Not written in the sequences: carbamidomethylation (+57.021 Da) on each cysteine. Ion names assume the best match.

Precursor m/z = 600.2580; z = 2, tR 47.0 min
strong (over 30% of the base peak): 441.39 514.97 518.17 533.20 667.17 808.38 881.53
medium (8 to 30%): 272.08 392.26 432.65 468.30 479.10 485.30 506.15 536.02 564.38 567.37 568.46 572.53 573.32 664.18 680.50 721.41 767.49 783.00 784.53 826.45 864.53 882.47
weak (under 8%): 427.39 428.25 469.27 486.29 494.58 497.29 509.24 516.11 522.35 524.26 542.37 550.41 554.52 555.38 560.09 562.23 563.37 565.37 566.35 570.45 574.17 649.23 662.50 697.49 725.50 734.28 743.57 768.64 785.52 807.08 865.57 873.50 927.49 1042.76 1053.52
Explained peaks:
m/z 392.26: b3
m/z 479.10: b4
m/z 518.17: b5-H2O
m/z 533.20: y4
m/z 536.02: b5
m/z 649.23: b6-H2O
m/z 664.18: y5
m/z 667.17: b6
m/z 721.41: y6
m/z 808.38: y7
m/z 1053.52: b9
Peptide: [Formyl]-SYLSGMPECK
How sure: 0.85
Other candidates: something else, probability 0.15
Modified residues: formylation on the N-terminus
Formula: C50H78N12O18S2
Intensity explained: 32%
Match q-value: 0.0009
Neutral mass: 1198.501 Da

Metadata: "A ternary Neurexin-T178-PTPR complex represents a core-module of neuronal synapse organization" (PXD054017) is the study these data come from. Species listed for the study: Mus musculus and Rattus norvegicus. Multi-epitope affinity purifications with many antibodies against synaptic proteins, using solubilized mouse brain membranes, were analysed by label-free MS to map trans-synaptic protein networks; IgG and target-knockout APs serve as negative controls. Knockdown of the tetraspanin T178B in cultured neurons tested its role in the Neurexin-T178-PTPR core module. Conditions of this sample: material: brain membrane fraction; treatment: affinity purification with anti-NRX1-3; method: Orbitrap Elite, CID top10. enzyme=trypsin. Fragmentation technique: CID. Fragment m/z values are accurate only to about 0.5.